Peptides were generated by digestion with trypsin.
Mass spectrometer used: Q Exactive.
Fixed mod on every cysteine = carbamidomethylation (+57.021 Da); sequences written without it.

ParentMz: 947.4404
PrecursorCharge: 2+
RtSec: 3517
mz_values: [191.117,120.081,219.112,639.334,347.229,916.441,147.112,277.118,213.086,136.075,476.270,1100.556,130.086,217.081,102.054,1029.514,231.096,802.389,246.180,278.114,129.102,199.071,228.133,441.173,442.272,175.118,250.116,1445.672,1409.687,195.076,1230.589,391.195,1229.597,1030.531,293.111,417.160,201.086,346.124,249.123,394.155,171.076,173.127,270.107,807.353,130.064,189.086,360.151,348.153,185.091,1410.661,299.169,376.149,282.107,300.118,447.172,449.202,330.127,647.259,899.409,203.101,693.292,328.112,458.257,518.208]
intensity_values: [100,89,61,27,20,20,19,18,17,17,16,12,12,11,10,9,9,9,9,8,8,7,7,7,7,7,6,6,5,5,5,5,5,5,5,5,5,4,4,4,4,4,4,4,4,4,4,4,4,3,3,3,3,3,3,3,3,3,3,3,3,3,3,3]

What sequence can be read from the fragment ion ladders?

The neutral mass is 1892.866 Da for the 2+ precursor at m/z 947.4404.

y series, C-terminal end first, starting from the mass of water plus a proton (19.018):
y1 147.112: +128.094 = K
y2 246.180: +99.068 = V
y3 347.229: +101.049 = T
y4 476.270: +129.041 = E
y5 639.334: +163.064 = Y
y6 802.389: +163.055 = Y
y7 916.441: +114.052 = N
y8 1029.514: +113.073 = L/I
y9 1100.556: +71.042 = A
y10 1229.597: +129.041 = E
y12 1445.672: +216.075 = a gap consistent with D + T, or E + S
Gap between the last y ion and the whole peptide (MH+): 448.20 = residues left unassigned

b series | from N-terminus | start H+ (1.007):
b2 219.112: +218.105 = a gap consistent with A + F
b3 348.153: +129.041 = E
b4 449.202: +101.049 = T

The steps fix <gap 218.105>ET<gap 216.075>EALNYYETVK, where a mass stands for residues that they leave open. Read L as L or I.

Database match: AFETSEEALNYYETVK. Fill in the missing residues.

218.105: AF, 218.106 by calculation
216.075: SE, 216.075 by calculation
Its calculated mass is 1892.868 Da, and the precursor gives 1892.866.

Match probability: 0.99
Ions assigned: 102.05 Imm-E; 120.08 Imm-F; 129.10 y1-H2O; 130.09 y1-NH3; 136.08 Imm-Y; 147.11 y1; 171.08 int TS-H2O; 189.09 int TS; 191.12 a2; 199.07 int SE-H2O; 201.09 int EA; 203.10 int ET-CO; 213.09 int ET-H2O; 217.08 int SE; 219.11 b2; 228.13 int LN; 231.10 int ET; 246.18 y2; 249.12 int FE-CO; 250.12 int NY-CO; 277.12 int FE; 278.11 int NY; 293.11 int YE; 299.17 int ALN; 328.11 int SEE-H2O; 330.13 int EEA; 346.12 int SEE; 347.23 y3; 348.15 b3; 391.20 int LNY; 417.16 int SEEA; 441.17 int NYY; 447.17 int ETSE; 449.20 b4; 458.26 y4-H2O; 476.27 y4; 639.33 y5; 647.26 b6-H2O; 802.39 y6; 899.41 y7-NH3; 916.44 y7; 1029.51 y8; 1100.56 y9; 1229.60 y10; 1445.67 y12